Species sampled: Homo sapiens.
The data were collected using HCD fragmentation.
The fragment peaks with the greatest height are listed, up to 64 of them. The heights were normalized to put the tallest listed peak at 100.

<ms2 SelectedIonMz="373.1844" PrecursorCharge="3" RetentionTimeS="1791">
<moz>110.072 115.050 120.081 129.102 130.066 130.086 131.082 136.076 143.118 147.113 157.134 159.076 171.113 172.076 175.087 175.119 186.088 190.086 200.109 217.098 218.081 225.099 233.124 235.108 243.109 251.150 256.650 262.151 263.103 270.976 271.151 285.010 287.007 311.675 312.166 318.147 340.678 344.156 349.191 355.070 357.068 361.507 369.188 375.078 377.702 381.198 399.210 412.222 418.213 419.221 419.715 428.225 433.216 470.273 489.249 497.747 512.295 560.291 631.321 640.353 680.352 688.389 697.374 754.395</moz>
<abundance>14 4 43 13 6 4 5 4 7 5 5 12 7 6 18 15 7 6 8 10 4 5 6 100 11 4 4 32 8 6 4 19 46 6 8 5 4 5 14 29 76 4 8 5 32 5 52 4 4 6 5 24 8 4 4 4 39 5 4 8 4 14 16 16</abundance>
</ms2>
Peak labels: 110.072 is imm. H, 115.050 is int. GG, 120.081 is imm. F, 131.082 is int. TG-CO, 159.076 is int. TG, 175.119 is y1, 186.088 is int. GQ, 200.109 is y3++, 225.099 is int. HS, 235.108 is a2, 243.109 is int. GGQ, 251.150 is int. LH, 256.650 is y4++, 262.151 is y2, 263.103 is b2, 311.675 is y5-H2O++, 312.166 is y5-NH3++, 340.678 is y6-NH3++, 344.156 is int. TGGQ, 349.191 is y6++, 369.188 is y7-NH3++, 377.702 is y7++, 381.198 is y3-H2O, 399.210 is y3, 419.221 is y8-H2O++, 419.715 is y8-NH3++, 428.225 is y8++, 512.295 is y4, 640.353 is y5, 680.352 is y6-NH3, 697.374 is y6, 754.395 is y7
Call: N[+0.9840]FTGGQLHSR, confident
Calculated mass: 1116.5312 Da; Bonds covered: 8 of 9; Protein match: Gamma-glutamyl hydrolase (GGH, Q92820); Species: Homo sapiens; Residues whose order the peaks leave open: N1-F2